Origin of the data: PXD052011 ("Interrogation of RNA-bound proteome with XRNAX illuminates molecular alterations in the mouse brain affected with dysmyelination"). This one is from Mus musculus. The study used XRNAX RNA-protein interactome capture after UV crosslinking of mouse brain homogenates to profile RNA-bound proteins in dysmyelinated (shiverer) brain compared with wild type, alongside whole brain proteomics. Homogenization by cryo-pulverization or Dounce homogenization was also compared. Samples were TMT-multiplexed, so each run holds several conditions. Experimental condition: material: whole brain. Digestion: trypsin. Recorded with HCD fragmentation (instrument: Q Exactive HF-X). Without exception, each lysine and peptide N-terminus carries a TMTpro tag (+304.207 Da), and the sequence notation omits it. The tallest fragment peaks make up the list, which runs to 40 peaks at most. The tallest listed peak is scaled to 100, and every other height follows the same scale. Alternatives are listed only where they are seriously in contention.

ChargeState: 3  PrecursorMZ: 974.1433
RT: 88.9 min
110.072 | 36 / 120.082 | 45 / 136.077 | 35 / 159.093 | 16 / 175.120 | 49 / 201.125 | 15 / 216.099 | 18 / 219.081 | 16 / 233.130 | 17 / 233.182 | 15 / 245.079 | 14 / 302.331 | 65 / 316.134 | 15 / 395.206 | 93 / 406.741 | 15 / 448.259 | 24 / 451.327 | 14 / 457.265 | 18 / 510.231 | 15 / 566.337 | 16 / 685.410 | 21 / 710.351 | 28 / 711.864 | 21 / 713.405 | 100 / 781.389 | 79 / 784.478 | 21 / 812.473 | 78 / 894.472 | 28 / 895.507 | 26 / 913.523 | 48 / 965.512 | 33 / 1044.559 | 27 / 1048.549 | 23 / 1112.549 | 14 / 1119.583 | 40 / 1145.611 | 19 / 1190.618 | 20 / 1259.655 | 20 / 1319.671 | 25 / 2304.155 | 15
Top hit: GFGFVTMTNYDEAAM[+15.9949]AIASLN[+0.9840]GYR (99%)
Modified residues: oxidation on M15 and deamidation on N21
Formula: C123[13C]7H195N29[15N]2O41S2
Calculated monoisotopic mass: 2919.3744 Da
Error: +11.5 ppm
Share of listed intensity explained: 76%
Cleavages seen: 15 of 23
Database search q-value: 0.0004
Measured neutral mass: 2919.408 Da
Order not shown by the fragments: G1-G3, Y10-A14, S19-L20, G22-Y23
Peak assignments:
110.072 | 36 [unassigned] / 120.082 | 45 [imm F] / 136.077 | 35 [imm Y] / 159.093 | 16 [unassigned] / 175.120 | 49 [y1] / 201.125 | 15 [int. VT] / 216.099 | 18 [int. TN] / 219.081 | 16 [int. AM[+15.9949]] / 233.130 | 17 [unassigned] / 233.182 | 15 [unassigned] / 245.079 | 14 [int. DE] / 302.331 | 65 [unassigned] / 316.134 | 15 [unassigned] / 395.206 | 93 [y3] / 406.741 | 15 [unassigned] / 448.259 | 24 [unassigned] / 451.327 | 14 [unassigned] / 457.265 | 18 [unassigned] / 510.231 | 15 [y4] / 566.337 | 16 [b3] / 685.410 | 21 [unassigned] / 710.351 | 28 [y6] / 711.864 | 21 [unassigned] / 713.405 | 100 [b4] / 781.389 | 79 [y7] / 784.478 | 21 [a5] / 812.473 | 78 [b5] / 894.472 | 28 [y8] / 895.507 | 26 [b6-H2O] / 913.523 | 48 [b6] / 965.512 | 33 [y9] / 1044.559 | 27 [b7] / 1048.549 | 23 [y10-CH4SO] / 1112.549 | 14 [y10] / 1119.583 | 40 [y11-CH4SO] / 1145.611 | 19 [b8] / 1190.618 | 20 [y12-CH4SO] / 1259.655 | 20 [b9] / 1319.671 | 25 [y13-CH4SO] / 2304.155 | 15 [unassigned]